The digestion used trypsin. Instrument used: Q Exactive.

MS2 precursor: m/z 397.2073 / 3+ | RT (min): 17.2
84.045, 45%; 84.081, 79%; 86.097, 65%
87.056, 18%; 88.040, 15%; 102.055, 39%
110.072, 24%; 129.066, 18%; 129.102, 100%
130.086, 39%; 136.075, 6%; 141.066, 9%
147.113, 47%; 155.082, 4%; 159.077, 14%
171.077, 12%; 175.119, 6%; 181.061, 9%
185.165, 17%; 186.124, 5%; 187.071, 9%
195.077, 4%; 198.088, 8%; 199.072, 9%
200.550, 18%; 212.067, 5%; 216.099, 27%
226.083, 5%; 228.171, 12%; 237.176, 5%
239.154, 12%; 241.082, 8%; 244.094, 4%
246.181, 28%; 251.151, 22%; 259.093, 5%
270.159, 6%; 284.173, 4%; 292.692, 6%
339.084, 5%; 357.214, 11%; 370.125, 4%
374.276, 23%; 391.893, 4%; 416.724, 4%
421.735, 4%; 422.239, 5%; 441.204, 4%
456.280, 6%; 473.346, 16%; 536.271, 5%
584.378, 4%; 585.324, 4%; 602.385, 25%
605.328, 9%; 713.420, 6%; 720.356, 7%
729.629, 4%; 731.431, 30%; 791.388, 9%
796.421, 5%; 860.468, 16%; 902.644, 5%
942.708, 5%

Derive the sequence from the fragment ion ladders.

The precursor appears at m/z 397.2073 with charge 3+; its neutral mass is 1188.600 Da.

Reading the y ions from the C-terminus, with water plus a proton (19.018) as the start:
y1 147.113: +128.095 = K
y2 246.181: +99.068 = V
y3 374.276: +128.095 = K
y4 473.346: +99.070 = V
y5 602.385: +129.039 = E
y6 731.431: +129.046 = E
y7 860.468: +129.037 = E
End of the y ladder to MH+: 329.14 = an unassigned stretch

What the steps support is <gap 329.14>EEEVKVK; they leave the rest open.

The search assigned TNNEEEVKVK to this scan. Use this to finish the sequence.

The gap of 329.14 is TNN, calculated 329.134.
The whole peptide comes to 1188.599 Da, against 1188.600 measured.

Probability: 99%
Assigned peaks:
147.113 → y1 +K
246.181 → y2 +V
374.276 → y3 +K
473.346 → y4 +V
237.176 → y4 2+
602.385 → y5 +E
731.431 → y6 +E
860.468 → y7 +E
216.099 → b2 +TN
129.102 → y1-H2O
130.086 → y1-NH3
228.171 → y2-H2O
584.378 → y5-H2O
292.692 → y5-H2O 2+
713.420 → y6-H2O
357.214 → y6-H2O 2+
421.735 → y7-H2O 2+
536.271 → y9-NH3 2+
198.088 → b2-H2O
199.072 → b2-NH3
456.280 → internal EVKV
84.045 → imm. E-H2O
84.081 → imm. K-NH3
87.056 → imm. N
102.055 → imm. E